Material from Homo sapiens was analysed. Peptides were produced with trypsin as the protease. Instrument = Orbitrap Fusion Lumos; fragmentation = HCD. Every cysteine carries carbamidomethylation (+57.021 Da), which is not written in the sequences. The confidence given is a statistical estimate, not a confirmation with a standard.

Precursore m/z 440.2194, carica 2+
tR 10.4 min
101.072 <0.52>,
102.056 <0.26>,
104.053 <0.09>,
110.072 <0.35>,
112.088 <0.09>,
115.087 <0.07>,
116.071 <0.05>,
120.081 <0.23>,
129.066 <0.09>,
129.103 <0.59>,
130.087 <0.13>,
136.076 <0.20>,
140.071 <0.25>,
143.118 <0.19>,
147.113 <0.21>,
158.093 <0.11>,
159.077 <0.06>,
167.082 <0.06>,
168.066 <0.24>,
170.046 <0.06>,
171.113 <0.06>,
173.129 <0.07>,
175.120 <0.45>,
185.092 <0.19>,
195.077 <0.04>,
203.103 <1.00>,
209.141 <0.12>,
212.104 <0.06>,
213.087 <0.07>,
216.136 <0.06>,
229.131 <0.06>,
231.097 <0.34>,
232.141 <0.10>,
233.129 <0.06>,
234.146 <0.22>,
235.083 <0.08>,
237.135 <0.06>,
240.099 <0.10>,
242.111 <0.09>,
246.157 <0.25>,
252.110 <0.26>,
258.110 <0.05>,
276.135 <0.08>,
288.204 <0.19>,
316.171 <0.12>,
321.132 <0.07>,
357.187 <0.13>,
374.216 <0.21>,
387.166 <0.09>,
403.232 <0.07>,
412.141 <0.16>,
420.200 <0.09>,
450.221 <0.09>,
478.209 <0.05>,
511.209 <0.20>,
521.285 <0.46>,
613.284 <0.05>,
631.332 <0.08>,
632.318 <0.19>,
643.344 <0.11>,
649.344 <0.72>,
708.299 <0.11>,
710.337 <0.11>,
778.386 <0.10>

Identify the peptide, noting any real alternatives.
TEQFQAR
Probability correct: 0.99

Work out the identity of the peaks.
175.120  y1
246.157  y2
374.216  y3
521.285  y4
649.344  y5
778.386  y6
231.097  b2
158.093  y1-17
229.131  y2-17
357.187  y3-17
632.318  y5-17
213.087  b2-18
203.103  a2
101.072  immonium Q
102.056  immonium E
112.088  immonium R-17
120.081  immonium F